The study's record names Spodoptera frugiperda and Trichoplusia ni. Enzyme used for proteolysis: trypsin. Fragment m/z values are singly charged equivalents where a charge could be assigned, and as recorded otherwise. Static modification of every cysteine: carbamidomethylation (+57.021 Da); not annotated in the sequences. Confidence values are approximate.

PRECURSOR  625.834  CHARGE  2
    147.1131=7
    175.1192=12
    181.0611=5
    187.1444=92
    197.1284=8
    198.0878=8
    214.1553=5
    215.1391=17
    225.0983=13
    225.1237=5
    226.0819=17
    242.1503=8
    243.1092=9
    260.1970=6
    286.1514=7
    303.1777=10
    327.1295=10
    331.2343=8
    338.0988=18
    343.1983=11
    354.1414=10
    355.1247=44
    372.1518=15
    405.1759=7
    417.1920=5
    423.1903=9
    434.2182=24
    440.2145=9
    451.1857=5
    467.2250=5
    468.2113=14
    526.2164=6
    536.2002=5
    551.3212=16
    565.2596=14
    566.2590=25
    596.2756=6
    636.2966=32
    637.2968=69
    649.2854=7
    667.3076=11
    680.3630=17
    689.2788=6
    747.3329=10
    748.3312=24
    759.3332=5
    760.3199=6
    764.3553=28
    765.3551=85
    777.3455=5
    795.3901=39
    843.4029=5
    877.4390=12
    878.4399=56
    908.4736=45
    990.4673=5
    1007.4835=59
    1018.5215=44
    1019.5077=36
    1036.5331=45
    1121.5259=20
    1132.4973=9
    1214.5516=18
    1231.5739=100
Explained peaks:
147.1131: y1 +K
260.1970: y2 +I
331.2343: y3 +A
551.3212: y5 +GY
680.3630: y6 +E
795.3901: y7 +D
908.4736: y8 +L
1036.5331: y9 +Q
215.1391: b2 +TI
343.1983: b3 +Q
1018.5215: y9-H2O
1019.5077: y9-NH3
197.1284: b2-H2O
187.1444: a2
Rank 1: TIQLDEGYAIK - 99%
Calculated monoisotopic mass: 1249.6554 Da | Explained intensity: 30% | Bond coverage: 8 of 10 | Species: Trichoplusia ni | Observed mass: 1249.653 Da | Order taken from the database: T1-I2, G7-Y8